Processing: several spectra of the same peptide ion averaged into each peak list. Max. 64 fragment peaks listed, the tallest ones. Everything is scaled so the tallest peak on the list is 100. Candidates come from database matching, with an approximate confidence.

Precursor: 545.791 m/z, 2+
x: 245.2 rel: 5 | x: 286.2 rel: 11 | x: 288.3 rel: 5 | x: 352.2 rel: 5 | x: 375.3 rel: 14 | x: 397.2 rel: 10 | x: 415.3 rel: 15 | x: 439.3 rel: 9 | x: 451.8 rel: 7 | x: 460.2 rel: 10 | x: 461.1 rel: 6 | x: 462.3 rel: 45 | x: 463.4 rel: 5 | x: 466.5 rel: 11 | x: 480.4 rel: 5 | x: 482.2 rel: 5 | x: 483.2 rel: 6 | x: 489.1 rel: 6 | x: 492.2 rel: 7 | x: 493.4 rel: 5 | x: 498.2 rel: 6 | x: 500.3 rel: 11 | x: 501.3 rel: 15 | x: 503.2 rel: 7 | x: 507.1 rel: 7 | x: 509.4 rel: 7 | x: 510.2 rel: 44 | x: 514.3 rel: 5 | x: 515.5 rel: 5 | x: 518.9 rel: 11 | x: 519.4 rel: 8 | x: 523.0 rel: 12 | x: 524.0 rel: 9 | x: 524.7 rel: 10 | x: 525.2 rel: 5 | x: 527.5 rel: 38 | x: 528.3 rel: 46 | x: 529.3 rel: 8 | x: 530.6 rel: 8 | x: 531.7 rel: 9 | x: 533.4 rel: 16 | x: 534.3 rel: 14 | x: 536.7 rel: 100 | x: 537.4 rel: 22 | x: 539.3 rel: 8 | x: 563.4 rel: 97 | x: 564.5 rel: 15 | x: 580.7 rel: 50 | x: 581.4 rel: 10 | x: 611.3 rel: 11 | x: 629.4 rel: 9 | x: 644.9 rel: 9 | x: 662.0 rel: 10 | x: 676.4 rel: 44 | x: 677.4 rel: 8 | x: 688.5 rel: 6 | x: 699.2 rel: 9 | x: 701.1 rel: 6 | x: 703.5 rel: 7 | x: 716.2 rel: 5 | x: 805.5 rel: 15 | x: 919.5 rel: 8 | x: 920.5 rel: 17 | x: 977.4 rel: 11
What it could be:
#1 LGDELTSSLR	secure
Modified residues: none
Calculated monoisotopic mass: 1089.5666 Da
Share of listed intensity explained: 56%
Bond coverage: 8 of 9
Protein match: Ribosome biogenesis protein NOP53 (rrp16, Q9UUI4)
Position in protein: 356-365
Species: Schizosaccharomyces pombe
Order not shown by the fragments: L9-R10
Ion assignments:
ion	m/z
b3	286.2
y2	288.3
y3	375.3
b4-H2O	397.2
b4	415.3
y4	462.3
y4 13C	463.4
a5	500.3
b5-H2O	510.2
b5	528.3
b5 13C	529.3
precursor-H2O++	536.7
y5	563.4
y5 13C	564.5
b6-H2O	611.3
b6	629.4
y6	676.4
y6 13C	677.4
y7	805.5
y8	920.5
y9	977.4

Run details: The sample was taken from Schizosaccharomyces pombe. How were the ions fragmented? By CID. Expect fragment mass errors of up to 0.5 m/z.